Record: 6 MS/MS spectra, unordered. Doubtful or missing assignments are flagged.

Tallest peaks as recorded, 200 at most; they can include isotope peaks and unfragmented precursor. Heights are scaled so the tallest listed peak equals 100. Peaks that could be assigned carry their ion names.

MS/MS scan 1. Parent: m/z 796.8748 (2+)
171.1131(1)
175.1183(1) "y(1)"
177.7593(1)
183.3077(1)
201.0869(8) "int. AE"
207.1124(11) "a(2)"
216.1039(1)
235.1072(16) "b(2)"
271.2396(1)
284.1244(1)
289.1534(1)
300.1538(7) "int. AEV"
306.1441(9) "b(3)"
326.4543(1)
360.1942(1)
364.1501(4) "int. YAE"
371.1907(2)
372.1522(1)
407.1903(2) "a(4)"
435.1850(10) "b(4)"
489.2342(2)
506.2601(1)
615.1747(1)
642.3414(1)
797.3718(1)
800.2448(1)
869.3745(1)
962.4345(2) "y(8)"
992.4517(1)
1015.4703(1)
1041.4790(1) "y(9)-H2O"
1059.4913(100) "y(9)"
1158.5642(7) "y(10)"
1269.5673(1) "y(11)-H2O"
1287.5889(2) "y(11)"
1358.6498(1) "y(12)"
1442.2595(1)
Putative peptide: AYAEVPTYCYVTGR
Confidence: fairly high, 90%
Molecular formula: C72H105N17O22S
Backbone bonds with an ion: 6 of 13
Residues the ladder does not order: A1-Y2, T7-G13

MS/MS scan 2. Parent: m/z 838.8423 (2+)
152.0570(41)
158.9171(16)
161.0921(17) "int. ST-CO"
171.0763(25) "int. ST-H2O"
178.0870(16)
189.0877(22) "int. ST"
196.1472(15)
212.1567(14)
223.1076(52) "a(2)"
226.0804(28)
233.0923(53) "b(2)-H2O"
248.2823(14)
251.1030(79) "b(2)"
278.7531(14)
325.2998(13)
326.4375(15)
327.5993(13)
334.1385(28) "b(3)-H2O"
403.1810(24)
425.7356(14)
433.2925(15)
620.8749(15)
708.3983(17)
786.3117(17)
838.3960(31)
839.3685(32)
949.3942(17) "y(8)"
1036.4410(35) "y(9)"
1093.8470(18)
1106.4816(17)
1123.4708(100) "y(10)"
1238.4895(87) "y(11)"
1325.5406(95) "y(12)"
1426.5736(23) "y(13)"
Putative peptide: YSTSDSSDS[+27.9949]SENELK
Confidence: very low, 15%
Other possibilities: YSTSDSSDSS[+27.9949]ENELK (very low, 15%)
Localization is not certain.

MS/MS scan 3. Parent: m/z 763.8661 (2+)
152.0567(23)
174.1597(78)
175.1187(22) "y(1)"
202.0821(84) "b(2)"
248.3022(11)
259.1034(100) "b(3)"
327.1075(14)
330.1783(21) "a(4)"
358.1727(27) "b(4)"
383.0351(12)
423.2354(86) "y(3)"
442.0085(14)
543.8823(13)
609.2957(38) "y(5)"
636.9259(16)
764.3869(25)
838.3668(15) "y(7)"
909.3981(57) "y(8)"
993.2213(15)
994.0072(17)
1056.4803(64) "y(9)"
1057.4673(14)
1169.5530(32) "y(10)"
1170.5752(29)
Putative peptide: NSGVLFANDAN[+0.9840]FTR
Confidence: high, 98%
Molecular formula: C66H99N19O23
Backbone bonds with an ion: 9 of 13
Residues the ladder does not order: N1-S2, N8-D9, A10-N11, F12-T13

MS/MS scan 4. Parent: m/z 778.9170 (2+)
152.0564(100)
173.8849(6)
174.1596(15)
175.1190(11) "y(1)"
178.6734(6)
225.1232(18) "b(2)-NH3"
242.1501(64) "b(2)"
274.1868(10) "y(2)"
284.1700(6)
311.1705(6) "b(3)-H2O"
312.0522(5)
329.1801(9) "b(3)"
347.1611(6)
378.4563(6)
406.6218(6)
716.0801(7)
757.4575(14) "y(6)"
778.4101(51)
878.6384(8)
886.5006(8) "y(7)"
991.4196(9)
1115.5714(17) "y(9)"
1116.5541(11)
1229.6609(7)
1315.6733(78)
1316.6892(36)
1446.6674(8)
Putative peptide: IQSLNDQ[+0.9840]LIQEVR
Confidence: fairly high, 95%
Molecular formula: C66H113N19O24
Backbone bonds with an ion: 7 of 12
Residues the ladder does not order: I1-Q2, N5-D6, L8-E11

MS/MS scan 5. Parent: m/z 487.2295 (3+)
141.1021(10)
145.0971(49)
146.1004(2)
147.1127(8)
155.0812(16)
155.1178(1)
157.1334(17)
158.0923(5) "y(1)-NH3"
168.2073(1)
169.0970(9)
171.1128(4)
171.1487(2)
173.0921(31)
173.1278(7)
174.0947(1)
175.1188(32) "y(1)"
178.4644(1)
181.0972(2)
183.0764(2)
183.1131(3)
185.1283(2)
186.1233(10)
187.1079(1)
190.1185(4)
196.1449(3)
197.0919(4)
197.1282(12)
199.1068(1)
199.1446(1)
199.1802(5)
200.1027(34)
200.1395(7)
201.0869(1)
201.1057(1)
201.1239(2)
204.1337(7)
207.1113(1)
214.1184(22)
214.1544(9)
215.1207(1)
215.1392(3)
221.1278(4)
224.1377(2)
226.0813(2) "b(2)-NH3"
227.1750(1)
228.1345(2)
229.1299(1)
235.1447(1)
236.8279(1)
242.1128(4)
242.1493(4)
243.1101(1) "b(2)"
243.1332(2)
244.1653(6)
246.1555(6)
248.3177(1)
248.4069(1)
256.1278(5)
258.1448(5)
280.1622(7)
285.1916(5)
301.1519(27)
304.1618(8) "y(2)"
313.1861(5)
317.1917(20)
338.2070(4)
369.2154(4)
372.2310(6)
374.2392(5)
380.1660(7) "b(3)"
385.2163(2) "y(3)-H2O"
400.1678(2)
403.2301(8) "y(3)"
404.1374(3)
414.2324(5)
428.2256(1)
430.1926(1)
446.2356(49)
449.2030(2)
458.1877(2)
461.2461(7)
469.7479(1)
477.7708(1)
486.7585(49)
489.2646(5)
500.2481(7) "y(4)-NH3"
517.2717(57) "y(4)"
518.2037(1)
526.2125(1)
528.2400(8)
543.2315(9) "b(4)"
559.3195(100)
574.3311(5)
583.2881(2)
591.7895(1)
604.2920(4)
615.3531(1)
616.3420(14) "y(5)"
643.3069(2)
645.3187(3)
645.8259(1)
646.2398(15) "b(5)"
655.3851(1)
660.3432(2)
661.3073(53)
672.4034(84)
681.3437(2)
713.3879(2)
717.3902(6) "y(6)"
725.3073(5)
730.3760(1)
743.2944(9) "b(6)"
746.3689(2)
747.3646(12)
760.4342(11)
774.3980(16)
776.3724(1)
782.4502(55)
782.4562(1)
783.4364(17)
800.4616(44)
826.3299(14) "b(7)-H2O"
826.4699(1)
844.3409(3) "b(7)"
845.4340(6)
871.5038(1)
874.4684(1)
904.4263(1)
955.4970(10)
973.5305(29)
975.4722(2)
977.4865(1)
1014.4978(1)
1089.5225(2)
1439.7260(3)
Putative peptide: NQHYCPTVNVER
Confidence: high, 99%
Molecular formula: C61H94N20O20S
Backbone bonds with an ion: 10 of 11
Residues the ladder does not order: N1-Q2

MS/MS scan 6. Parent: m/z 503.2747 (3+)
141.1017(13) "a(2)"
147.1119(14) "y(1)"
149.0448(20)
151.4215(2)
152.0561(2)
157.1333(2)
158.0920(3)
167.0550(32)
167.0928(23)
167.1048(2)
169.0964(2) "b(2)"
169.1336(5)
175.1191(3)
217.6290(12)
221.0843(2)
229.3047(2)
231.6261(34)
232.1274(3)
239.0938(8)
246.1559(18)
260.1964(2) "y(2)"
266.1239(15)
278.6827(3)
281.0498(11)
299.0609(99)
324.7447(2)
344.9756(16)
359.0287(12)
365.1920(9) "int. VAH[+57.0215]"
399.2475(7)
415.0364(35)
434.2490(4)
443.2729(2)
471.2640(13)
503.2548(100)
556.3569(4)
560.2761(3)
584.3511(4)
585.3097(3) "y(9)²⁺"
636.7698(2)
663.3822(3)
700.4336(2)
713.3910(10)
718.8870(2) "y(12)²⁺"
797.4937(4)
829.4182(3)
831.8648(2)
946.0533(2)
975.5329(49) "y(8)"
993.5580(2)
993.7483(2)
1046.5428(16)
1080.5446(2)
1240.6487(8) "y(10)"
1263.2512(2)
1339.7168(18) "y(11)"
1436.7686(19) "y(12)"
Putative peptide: APVAH[+57.0215]PPYINMIK
Confidence: fairly high, 90%
Molecular formula: C70H110N18O17S
Backbone bonds with an ion: 7 of 12
Residues the ladder does not order: P6-M11

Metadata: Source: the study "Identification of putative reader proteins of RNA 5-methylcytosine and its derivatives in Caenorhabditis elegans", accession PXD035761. The biological source of the sample is Caenorhabditis elegans. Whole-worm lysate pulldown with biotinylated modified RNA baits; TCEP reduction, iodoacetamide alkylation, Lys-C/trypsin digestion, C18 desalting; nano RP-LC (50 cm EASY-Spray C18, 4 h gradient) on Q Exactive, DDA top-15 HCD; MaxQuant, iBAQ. Digest: trypsin. The experiment used Q Exactive as its mass spectrometer. The peak lists were processed by MaxQuant, which moves fragments of known charge to their 1+ m/z.